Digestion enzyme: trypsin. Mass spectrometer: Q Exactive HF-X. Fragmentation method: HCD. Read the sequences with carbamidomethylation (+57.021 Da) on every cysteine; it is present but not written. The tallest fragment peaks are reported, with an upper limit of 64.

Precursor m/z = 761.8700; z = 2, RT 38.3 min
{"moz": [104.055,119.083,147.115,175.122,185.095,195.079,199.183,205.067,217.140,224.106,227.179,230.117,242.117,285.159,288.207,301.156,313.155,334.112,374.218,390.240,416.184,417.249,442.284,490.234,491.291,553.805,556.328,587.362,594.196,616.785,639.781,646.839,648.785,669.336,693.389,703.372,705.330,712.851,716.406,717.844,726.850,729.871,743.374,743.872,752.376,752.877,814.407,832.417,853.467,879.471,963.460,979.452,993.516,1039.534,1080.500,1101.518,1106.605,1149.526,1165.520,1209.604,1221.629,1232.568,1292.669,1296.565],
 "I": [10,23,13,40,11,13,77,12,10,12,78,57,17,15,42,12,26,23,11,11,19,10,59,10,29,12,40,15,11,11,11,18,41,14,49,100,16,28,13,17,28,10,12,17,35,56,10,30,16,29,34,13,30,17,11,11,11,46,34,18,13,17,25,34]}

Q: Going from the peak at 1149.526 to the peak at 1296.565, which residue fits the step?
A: The step is 147.039; methionine (M) with oxidation has residue mass 147.035 and matches it.

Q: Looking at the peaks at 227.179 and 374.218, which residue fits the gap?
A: The spacing comes out at 147.039. That corresponds to methionine (M) with oxidation, residue mass 147.035.

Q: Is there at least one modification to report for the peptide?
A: Yes, the peptide bears oxidation on M3.

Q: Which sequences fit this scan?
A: ILM(ox)GEMEPDTGSVK
ID confidence: 0.98
Alternative assignments: -

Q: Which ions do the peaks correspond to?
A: 147.115 y1, 390.240 y4, 491.291 y5, 703.372 y7, 832.417 y8, 963.460 y9, 1149.526 y11, 1296.565 y12, 648.785 y12++, 705.330 y13++, 227.179 b2, 374.218 b3, 814.407 y8-H2O, 1232.568 y12-CH4SO, 616.785 y12-CH4SO++, 639.781 y12-H2O++, 199.183 a2, 729.871 precursor-CH4SO++, 334.112 internal-M(ox)GE, 104.055 immonium M
Likely interfering peptide: TQADLNWHNPAVR (2+), giving 175.122 y1, 230.117 b2, 301.156 b3, 416.184 b4, 442.284 y4, 556.328 y5, 693.389 y6, 879.471 y7, 993.516 y8, 1080.500 b9, 1106.605 y9, 1221.629 y10, 1292.669 y11